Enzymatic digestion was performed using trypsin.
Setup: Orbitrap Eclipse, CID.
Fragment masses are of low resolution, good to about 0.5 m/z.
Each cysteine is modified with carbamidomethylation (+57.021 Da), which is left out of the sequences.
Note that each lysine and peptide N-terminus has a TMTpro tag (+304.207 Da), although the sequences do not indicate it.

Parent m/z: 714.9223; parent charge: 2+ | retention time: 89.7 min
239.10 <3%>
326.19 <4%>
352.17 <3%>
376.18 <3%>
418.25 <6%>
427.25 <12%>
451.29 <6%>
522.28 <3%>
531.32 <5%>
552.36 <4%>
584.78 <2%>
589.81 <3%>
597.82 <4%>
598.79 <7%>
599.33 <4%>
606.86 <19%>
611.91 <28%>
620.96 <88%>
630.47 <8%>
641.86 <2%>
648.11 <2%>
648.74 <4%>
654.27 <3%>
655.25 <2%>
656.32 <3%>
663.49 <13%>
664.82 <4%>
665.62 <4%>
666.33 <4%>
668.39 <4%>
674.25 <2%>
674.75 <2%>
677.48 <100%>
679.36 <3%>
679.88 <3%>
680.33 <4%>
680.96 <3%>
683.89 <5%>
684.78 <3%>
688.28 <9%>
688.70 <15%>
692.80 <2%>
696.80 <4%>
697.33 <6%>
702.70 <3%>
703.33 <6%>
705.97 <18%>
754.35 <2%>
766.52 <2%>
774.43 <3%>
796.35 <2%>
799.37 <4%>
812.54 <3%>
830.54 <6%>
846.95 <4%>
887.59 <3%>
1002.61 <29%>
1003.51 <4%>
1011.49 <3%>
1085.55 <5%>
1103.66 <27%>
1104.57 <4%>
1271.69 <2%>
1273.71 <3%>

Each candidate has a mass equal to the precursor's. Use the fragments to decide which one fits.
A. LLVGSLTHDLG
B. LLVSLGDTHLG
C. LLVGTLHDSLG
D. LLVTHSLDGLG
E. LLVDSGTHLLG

Candidate B: LLVSLGDTHLG. Totals of matched b and y ions: 10 for A, 14 for B, 7 for C, 7 for D and 9 for E.

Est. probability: 99%
Annotated peaks: 326.19 -> y3, 418.25 -> b1, 427.25 -> y4, 531.32 -> b2, 599.33 -> y6, 611.91 -> b9-H2O 2+, 620.96 -> b9 2+, 630.47 -> b3, 677.48 -> b10 2+, 705.97 -> precursor-H2O 2+, 799.37 -> y8, 812.54 -> b5-H2O, 830.54 -> b5, 887.59 -> b6, 1002.61 -> b7, 1003.51 -> b7 iso1, 1011.49 -> y10, 1085.55 -> b8-H2O, 1103.66 -> b8, 1104.57 -> b8 iso1